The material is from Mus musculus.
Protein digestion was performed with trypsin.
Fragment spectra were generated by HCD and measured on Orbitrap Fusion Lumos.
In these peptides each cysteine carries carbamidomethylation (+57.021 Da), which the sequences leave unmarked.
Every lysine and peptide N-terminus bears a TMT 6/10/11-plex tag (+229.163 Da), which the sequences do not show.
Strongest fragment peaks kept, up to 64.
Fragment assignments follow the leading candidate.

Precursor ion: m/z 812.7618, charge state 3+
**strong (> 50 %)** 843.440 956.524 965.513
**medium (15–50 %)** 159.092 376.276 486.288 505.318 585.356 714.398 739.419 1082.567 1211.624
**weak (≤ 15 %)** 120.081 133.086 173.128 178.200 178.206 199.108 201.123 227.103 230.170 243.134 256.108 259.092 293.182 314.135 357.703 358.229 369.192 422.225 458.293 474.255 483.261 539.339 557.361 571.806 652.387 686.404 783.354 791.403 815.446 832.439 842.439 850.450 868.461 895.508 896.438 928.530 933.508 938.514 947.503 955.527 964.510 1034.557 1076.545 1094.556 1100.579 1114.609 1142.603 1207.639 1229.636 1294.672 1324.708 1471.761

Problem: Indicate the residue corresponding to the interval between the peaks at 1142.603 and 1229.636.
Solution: With a residue mass of 87.032, serine (S) matches the gap of 87.033.

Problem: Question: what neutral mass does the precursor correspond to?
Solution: Result 2435.264 Da; calc: (m/z − 1.00728) × 3.

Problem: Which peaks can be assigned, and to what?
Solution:
376.276 y1+ +K
505.318 y2+ +E
652.387 y3+ +F
739.419 y4+ +S
868.461 y5+ +E
965.513 y6+ +P
483.261 y6++
1094.556 y7+ +E
1207.639 y8+ +L
1294.672 y9+ +S
358.229 b2+ +GA
486.288 b3+ +Q
585.356 b4+ +V
714.398 b5+ +E
843.440 b6+ +E
956.524 b7+ +I
1142.603 b8+ +W
1229.636 b9+ +S
1471.761 b11+ +LE
850.450 y5-H2O+
947.503 y6-H2O+
474.255 y6-H2O++
1076.545 y7-H2O+
938.514 b7-H2O+
1211.624 b9-H2O+
1324.708 b10-H2O+
458.293 a3+
557.361 a4+
686.404 a5+
815.446 a6+
928.530 a7+
1114.609 a8+
173.128 SL-CO internal
199.108 EP-CO internal
201.123 SL internal
227.103 EP internal
243.134 EI internal
259.092 EE internal
314.135 PES internal
120.081 F immonium
159.092 W immonium
230.170 whole tag

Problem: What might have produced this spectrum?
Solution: GAQVEEIWSLEPESFEK (0.99)

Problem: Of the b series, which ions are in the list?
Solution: b2, b3, b4, b5, b6, b7, b8, b9 and b11.

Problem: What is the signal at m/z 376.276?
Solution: mz=376.276; ion=y1+; description=the last residue (K), charge 1+

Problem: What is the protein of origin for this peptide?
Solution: Ubiquitin carboxyl-terminal hydrolase isozyme L5 (Uchl5, Q9WUP7), residues 29 to 45.